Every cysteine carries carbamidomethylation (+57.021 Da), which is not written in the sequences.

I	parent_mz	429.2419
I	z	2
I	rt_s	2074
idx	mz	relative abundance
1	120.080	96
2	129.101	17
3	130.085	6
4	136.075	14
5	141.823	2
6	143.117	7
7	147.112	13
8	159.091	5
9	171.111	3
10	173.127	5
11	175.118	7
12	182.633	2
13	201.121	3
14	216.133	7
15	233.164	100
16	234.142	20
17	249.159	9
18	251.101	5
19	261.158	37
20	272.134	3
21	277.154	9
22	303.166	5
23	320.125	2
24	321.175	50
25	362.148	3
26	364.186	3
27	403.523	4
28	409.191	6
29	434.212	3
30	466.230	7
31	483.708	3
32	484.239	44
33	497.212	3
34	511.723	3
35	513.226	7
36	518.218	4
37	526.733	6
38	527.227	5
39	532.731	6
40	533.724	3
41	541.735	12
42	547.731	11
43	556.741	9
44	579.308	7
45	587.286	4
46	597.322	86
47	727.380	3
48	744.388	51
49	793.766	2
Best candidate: LFLYSSK (firm)
Modified residues: none; Calculated monoisotopic mass: 856.4695 Da; Explained intensity: 81%; Bonds covered: 6 of 6; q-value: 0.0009; Species: Caenorhabditis elegans; Measured neutral mass: 856.469 Da
Matched peaks: imm F = 120.080, y1-H2O+ = 129.101, y1-NH3+ = 130.085, imm Y = 136.075, y1+ = 147.112, y2-H2O+ = 216.133, a2+ = 233.164, y2+ = 234.142, int LY-CO = 249.159, int YS = 251.101, b2+ = 261.158, int LY = 277.154, y3-H2O+ = 303.166, y3+ = 321.175, y6-NH3++ = 364.186, y4-H2O+ = 466.230, y4+ = 484.239, y5-H2O+ = 579.308, y5+ = 597.322, y6+ = 744.388

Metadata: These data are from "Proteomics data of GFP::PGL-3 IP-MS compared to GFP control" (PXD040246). In terms of species, the sample is from Caenorhabditis elegans. Conditions of this sample: material: embryos; treatment: heat stress (26 °C); extract: GFP-Trap immunoprecipitation. Proteins were cut into peptides with trypsin. Mass spectrometer Orbitrap Exploris 480, fragmentation HCD.